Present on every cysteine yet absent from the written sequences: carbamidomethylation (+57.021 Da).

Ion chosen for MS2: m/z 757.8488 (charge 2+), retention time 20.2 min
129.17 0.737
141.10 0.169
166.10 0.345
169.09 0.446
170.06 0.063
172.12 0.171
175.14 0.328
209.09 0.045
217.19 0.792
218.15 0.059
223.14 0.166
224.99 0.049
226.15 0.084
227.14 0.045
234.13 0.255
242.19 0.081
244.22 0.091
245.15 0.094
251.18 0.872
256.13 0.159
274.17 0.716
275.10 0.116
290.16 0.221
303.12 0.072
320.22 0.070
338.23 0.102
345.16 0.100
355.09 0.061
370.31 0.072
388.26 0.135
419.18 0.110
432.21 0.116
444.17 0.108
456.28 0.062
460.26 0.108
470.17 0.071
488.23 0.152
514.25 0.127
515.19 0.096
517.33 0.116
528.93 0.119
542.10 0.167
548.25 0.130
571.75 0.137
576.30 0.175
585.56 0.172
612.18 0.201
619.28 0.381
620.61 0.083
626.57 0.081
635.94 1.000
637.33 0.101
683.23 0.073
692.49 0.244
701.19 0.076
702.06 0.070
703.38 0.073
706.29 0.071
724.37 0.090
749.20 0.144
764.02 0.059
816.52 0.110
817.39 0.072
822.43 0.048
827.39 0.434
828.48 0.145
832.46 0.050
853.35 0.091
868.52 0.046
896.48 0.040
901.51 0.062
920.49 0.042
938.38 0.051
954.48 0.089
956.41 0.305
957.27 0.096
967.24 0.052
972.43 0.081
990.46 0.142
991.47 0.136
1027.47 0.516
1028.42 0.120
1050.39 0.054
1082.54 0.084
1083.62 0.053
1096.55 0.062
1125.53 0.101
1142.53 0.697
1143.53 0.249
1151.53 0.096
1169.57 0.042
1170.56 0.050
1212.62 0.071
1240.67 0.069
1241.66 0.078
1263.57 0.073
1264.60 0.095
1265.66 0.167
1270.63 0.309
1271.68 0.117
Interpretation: MIKDAEAHAEEDR
ID confidence: near certain, 99%
PTMs: none
Chemical formula: C61H99N19O24S
Share of listed intensity explained: 43%
Taxon: Mycolicibacterium smegmatis
Order taken from the database: A7-H8
Annotation:
- 175.14: y1
- 217.19: a2
- 245.15: b2
- 290.16: y2
- 345.16: a3
- 355.09: b3-H2O
- 419.18: y3
- 460.26: a4
- 488.23: b4
- 514.25: y9^2+
- 548.25: y4
- 571.75: y10^2+
- 619.28: y5
- 635.94: y11^2+
- 692.49: y12^2+
- 827.39: y7
- 828.48: y7 13C
- 868.52: a8
- 896.48: b8
- 938.38: y8-H2O
- 956.41: y8
- 957.27: y8 13C
- 1027.47: y9
- 1028.42: y9 13C
- 1096.55: b10
- 1142.53: y10
- 1143.53: y10 13C
- 1270.63: y11
- 1271.68: y11 13C

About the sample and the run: The material is from Mycolicibacterium smegmatis. Recorded for this sample: material: whole cells; medium: Middlebrook 7H9; time: mid-exponential phase (OD600 0.8); genotype: wild type. Digestion enzyme: trypsin. Spectrometer: Orbitrap Fusion. Fragment masses are of low resolution, good to about 0.5 m/z.